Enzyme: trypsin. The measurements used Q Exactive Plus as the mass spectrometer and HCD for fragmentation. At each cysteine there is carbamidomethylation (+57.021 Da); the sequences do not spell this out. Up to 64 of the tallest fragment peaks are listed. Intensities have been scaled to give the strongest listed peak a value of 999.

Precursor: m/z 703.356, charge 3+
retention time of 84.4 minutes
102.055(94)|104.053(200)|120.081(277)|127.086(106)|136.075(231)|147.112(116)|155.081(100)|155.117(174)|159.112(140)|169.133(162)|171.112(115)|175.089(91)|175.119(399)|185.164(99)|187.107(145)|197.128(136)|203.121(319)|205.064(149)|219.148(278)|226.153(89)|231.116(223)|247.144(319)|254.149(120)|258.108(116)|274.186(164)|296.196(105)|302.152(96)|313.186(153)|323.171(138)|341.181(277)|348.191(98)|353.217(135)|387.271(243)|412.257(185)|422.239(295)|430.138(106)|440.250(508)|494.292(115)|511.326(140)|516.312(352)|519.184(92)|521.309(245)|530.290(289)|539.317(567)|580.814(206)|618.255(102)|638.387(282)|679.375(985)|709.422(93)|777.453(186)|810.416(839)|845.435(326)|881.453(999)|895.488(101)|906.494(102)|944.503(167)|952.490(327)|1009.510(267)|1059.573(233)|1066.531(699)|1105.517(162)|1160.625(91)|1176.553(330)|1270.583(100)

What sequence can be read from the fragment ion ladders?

Precursor at m/z 703.356 and 3+, hence neutral mass 2107.046 Da.

y ladder as read from the C-terminus, with water plus a proton (19.018) as the base:
y1 175.119: +156.101 = R
y2 274.186: +99.067 = V
y3 387.271: +113.085 = L/I
y4 516.312: +129.041 = E
y5 679.375: +163.063 = Y
y6 810.416: +131.041 = M
y7 881.453: +71.037 = A
y8 952.490: +71.037 = A
y9 1009.510: +57.020 = G
y10 1066.531: +57.021 = G
y12 1270.583: +204.052 = a gap consistent with G + M(+15.99)
Subtract the last y ion from the whole peptide (MH+): 837.47 = a stretch that the mass alone does not identify

b series, read from the N-terminus, starting from a proton (1.007):
b2 187.107: +186.100 = a gap consistent with S + V
b4 341.181: +154.074 = a gap consistent with G + P
b5 440.250: +99.069 = V
b6 539.317: +99.067 = V
b7 638.387: +99.070 = V
b8 709.422: +71.035 = A
b ion 895.488: +186.066 = a gap consistent with W, or A + D, or E + G

Joining the ladders at b 709.422 and y 1270.583: 129.06 = E
Joining the ladders at b 895.488 and y 1270.583: 57.01 = G
Joining the ladders at b 895.488 and y 1066.531: 147.04 = M(+15.99)

Putting the steps together: <186.100><154.074>VVVAEGM(+15.99)GGAAMYELVR. This is not a full sequence. L = Leu or Ile.

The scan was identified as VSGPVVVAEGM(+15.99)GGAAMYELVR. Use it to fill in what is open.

186.100: VS, 186.100 by calculation
154.074: GP, 154.074 by calculation
Whole peptide: calculated 2107.044 Da, measured 2107.046.

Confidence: almost certain, 99%
Fragment assignments: 881.453 -> y7; 679.375 -> y5; 810.416 -> y6; 1066.531 -> y10; 539.317 -> b6; 440.250 -> b5; 175.119 -> y1; 516.312 -> y4; 952.490 -> y8; 422.239 -> b5-H2O; 638.387 -> b7; 341.181 -> b4; 1009.510 -> y9; 521.309 -> b6-H2O; 387.271 -> y3; 136.075 -> imm. Y; 104.053 -> imm. M; 412.257 -> a5; 274.186 -> y2; 169.133 -> internal PV-CO; 313.186 -> a4; 205.064 -> internal GM(+15.99); 187.107 -> b2; 159.112 -> a2; 511.326 -> a6; 323.171 -> b4-H2O; 197.128 -> internal PV; 353.217 -> internal GPVV; 254.149 -> internal GPV; 258.108 -> internal AEG; 171.112 -> internal VA; 127.086 -> internal GP-CO; 296.196 -> internal PVV; 895.488 -> b10; 1270.583 -> y12; 155.081 -> internal GP; 102.055 -> imm. E; 709.422 -> b8